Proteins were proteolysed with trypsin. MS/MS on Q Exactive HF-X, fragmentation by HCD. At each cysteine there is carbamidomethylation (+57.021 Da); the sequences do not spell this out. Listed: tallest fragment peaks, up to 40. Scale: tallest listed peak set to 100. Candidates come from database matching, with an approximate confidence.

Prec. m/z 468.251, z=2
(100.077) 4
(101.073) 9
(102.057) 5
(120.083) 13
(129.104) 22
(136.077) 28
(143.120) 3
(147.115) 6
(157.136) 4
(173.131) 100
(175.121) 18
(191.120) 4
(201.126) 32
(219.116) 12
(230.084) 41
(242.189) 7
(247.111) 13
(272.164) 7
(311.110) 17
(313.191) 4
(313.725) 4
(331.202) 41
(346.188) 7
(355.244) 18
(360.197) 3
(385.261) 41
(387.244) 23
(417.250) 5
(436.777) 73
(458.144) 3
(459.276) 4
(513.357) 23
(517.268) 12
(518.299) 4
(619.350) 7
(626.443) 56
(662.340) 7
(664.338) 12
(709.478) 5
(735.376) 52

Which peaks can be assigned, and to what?
- 147.115: y1
- 331.202: y3
- 517.268: y5
- 664.338: y6
- 735.376: y7
- 201.126: b2
- 272.164: b3
- 129.104: y1-H2O
- 313.191: y3-H2O
- 173.131: a2
- 102.057: immonium E
- 120.083: immonium F

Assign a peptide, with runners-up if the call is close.
TVAFGEPSK
Probability correct: 99%
Close rivals: n/a